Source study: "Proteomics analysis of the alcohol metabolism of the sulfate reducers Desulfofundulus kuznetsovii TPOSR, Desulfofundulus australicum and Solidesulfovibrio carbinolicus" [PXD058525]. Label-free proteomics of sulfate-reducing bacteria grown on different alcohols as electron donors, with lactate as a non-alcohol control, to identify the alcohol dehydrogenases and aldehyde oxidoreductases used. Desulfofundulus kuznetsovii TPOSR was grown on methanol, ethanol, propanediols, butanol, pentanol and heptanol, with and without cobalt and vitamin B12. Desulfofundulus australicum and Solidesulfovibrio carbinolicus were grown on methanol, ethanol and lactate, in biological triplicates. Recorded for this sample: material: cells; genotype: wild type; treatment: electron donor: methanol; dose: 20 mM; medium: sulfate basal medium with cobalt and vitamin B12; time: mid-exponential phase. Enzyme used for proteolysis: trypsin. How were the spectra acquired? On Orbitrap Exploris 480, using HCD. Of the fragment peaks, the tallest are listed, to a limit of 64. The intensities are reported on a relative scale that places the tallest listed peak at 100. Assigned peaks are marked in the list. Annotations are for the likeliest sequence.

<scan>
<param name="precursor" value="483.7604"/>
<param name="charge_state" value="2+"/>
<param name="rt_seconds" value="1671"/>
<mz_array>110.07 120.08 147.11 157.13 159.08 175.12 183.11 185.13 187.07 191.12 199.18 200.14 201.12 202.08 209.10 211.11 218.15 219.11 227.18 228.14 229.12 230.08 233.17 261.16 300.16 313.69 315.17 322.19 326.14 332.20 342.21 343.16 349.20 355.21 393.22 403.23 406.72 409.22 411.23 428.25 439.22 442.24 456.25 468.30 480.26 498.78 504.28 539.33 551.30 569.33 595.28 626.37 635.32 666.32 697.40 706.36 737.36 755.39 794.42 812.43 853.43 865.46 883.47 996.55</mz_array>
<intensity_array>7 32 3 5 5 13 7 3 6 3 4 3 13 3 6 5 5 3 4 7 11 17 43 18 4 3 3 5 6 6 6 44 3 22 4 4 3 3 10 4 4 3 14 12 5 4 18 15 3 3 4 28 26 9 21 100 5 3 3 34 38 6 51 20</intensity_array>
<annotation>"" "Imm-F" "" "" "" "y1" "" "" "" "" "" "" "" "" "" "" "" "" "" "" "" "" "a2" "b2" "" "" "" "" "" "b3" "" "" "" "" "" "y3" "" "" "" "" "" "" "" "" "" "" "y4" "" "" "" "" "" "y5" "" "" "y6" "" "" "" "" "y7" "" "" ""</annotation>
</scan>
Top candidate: IFAMTIDR
Estimated probability: 0.99
Modified residues: none | Calculated monoisotopic mass: 965.5004 Da | Error: +6.0 ppm | Intensity explained: 38% | Bond coverage: 6 of 7 | From protein: Ancillary SecYEG translocon subunit/Cell division coordinator CpoB TPR domain-containing protein (C3Y92_12335, A0A4P6HLB0) | Position in protein: 161-168 | Measured neutral mass: 965.506 Da | Order not shown by the fragments: I6-D7
Probable co-eluting peptide: INDLLADASALHAK, charge 3, m/z 484.60; its peaks: y1 147.11, y2 218.15, b2 228.14, b3 343.16, y3 355.21, b4 456.25, y4 468.30, y5 539.33, b5 569.33, y6 626.37, y7 697.40, y8 812.43, y9 883.47, y10 996.55